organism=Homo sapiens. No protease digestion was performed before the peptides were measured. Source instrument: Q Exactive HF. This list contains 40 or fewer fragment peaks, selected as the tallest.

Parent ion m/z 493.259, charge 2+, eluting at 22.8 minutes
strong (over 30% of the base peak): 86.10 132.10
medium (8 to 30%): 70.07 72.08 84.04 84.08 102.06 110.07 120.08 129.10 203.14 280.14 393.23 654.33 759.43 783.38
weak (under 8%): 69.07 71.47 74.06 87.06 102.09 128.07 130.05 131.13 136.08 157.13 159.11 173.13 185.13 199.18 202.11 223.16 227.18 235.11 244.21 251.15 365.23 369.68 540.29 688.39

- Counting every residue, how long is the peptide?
  9 amino acid residues.

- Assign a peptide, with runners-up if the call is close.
  1) AAHIFNEAL | 0.99

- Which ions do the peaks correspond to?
    84.04 imm. E-H2O
  86.10 imm. L/I
  87.06 imm. N
  102.06 imm. E
  110.07 imm. H
  120.08 imm. F
  132.10 y1
  185.13 y2-H2O
  203.14 y2
  223.16 HI-CO internal
  251.15 HI internal
  280.14 b3
  365.23 a4
  393.23 b4
  540.29 b5
  654.33 b6
  783.38 b7

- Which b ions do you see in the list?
  b3, b4, b5, b6 and b7.

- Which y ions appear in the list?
  y1 and y2.